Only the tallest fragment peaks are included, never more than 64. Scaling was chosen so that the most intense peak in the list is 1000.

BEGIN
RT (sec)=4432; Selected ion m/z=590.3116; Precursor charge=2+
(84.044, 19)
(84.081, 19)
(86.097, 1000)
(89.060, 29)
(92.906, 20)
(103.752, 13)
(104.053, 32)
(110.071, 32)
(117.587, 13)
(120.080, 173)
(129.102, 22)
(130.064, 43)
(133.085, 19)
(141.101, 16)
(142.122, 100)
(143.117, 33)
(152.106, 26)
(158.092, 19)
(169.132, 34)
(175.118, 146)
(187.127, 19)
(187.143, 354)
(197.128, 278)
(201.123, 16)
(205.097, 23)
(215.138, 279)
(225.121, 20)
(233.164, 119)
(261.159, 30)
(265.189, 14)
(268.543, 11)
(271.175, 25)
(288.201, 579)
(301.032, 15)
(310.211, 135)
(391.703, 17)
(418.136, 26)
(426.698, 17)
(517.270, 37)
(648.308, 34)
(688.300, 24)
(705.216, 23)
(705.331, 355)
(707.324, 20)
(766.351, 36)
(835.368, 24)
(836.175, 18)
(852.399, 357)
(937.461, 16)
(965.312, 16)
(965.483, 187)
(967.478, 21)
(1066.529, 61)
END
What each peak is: 175.118 is y1, 288.201 is y2, 517.270 is y4, 648.308 is y5, 705.331 is y6, 852.399 is y7, 426.698 is y7(2+), 965.483 is y8, 1066.529 is y9, 215.138 is b2, 158.092 is y1-17, 271.175 is y2-17, 688.300 is y6-17, 835.368 is y7-17, 197.128 is b2-18, 310.211 is b3-18, 187.143 is a2, 205.097 is internal FG, 233.164 is internal LF-28, 261.159 is internal LF, 418.136 is internal GMND, 86.097 is L/I immonium, 104.053 is M immonium, 120.080 is F immonium
Call: ITLFGMNDIR
Chance of being right: 0.99
Molecular formula: C52H86N14O15S
Theoretical neutral mass: 1178.6118 Da
Share of listed intensity explained: 86%
Backbone bonds with an ion: 8 of 9
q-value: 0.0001
Protein's organism: Nitrospira moscoviensis
Order not fixed by the main ion series: N7-D8

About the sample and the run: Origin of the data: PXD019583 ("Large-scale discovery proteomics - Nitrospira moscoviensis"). This one is from Nitrospira moscoviensis. Experimental condition: run type: fraction series; strain: M-1; genome: NZ_CP011801.1; material: cells; medium: NOB mineral salts medium with nitrite; setting: membrane bioreactor, steady state; extract: soluble protein fraction, high pH reversed-phase fractionated; fraction: high pH fraction 7. Digestion was done with trypsin. Analysis was carried out on Q Exactive.